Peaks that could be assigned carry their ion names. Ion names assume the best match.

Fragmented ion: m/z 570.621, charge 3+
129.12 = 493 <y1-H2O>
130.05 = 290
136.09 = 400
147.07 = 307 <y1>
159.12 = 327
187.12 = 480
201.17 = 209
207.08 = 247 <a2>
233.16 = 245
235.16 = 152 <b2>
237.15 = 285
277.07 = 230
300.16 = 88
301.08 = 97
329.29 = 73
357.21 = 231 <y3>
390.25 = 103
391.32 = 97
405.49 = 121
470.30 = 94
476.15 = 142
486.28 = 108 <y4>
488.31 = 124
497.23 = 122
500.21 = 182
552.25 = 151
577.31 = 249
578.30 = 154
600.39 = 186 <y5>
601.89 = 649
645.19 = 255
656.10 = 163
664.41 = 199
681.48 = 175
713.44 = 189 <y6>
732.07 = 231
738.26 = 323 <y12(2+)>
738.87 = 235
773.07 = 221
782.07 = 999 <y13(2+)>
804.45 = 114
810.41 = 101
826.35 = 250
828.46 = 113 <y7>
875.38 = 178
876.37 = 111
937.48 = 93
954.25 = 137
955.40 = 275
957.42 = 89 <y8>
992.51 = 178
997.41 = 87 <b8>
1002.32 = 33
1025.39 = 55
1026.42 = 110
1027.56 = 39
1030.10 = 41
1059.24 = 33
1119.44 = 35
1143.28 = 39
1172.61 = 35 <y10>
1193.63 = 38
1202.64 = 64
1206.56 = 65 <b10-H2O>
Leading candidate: FSFRSQEDLNEPIK
ID confidence: 0.99
Mods: none
Intensity explained: 30%
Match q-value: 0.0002
Stretches of unproven order: F3-R4, S5-Q6, P12-I13

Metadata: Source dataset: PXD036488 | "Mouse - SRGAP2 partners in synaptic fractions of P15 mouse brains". The sample is from Mus musculus. Conditions of this sample: strain: Swiss; material: brain synaptic membrane fraction; time: postnatal day 15; extract: co-immunoprecipitation, on-bead tryptic digest. The proteins were cleaved with trypsin. Instrument: Orbitrap Fusion, HCD. MS2 resolution: low (0.5 m/z tolerance).